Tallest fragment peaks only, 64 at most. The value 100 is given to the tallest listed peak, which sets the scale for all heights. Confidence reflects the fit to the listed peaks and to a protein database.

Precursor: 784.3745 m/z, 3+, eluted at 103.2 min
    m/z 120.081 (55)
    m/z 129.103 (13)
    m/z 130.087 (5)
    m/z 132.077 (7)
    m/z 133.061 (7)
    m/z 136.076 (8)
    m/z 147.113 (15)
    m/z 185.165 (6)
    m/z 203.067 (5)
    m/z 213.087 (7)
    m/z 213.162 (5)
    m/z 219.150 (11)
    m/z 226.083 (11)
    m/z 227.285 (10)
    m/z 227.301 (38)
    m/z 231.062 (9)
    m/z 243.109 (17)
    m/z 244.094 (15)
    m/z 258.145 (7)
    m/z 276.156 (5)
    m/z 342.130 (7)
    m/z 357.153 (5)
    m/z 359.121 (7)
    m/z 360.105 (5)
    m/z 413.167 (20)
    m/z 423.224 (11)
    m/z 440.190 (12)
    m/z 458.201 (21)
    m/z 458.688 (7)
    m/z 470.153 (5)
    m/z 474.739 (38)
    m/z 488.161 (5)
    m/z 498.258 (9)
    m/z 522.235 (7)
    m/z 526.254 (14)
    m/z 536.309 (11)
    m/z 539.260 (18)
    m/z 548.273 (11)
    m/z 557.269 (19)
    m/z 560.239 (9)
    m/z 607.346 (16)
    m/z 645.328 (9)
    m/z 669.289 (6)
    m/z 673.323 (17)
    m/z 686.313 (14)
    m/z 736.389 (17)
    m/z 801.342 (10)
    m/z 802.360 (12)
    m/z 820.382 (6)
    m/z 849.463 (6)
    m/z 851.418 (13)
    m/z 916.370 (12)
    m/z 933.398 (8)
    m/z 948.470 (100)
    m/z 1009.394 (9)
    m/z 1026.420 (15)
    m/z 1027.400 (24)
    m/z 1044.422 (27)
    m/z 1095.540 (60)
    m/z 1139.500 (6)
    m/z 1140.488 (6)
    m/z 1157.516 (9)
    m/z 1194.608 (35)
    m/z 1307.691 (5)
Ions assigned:
* 120.081 = imm F
* 129.103 = y1-H2O
* 130.087 = y1-NH3
* 147.113 = y1
* 185.165 = internal IV-CO
* 203.067 = internal DD-CO
* 213.087 = internal PD
* 213.162 = internal IV
* 226.083 = b2-NH3
* 231.062 = internal DD
* 243.109 = b2
* 244.094 = internal DQ
* 258.145 = y2-H2O
* 276.156 = y2
* 342.130 = internal PDE
* 357.153 = b3
* 359.121 = internal DDQ
* 360.105 = internal EDD
* 413.167 = internal PDEA
* 423.224 = y3
* 440.190 = b4-H2O
* 458.201 = b4
* 474.739 = y8 2+
* 488.161 = internal EDDQ
* 526.254 = internal PDEAL
* 536.309 = y4
* 539.260 = b5-H2O
* 548.273 = y9 2+
* 557.269 = b5
* 607.346 = y5
* 669.289 = b6-NH3
* 673.323 = internal PDEALF
* 686.313 = b6
* 736.389 = y6
* 801.342 = b7
* 851.418 = y7
* 916.370 = b8
* 948.470 = y8
* 1026.420 = b9-H2O
* 1027.400 = b9-NH3
* 1044.422 = b9
* 1095.540 = y9
* 1139.500 = b10-H2O
* 1140.488 = b10-NH3
* 1157.516 = b10
* 1194.608 = y10
* 1307.691 = y11
Match: NQNTVEDDQIVFPDEALFEK 0.99
Modifications: none; Formula: C103H155N25O38; Theoretical neutral mass: 2350.0965 Da; Mass error: +2.2 ppm; Intensity explained: 82%; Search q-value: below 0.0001; Measured neutral mass: 2350.102 Da

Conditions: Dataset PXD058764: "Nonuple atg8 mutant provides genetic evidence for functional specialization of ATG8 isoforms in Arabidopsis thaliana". Sample species: Arabidopsis thaliana. Sample details: strain: Col-0; material: seedlings, 7-day-old; extract: streptavidin pull-down of biotinylated proteins, on-bead trypsin digest. Proteolytic enzyme: trypsin. Note that the data were acquired on Orbitrap Exploris 480 with HCD fragmentation.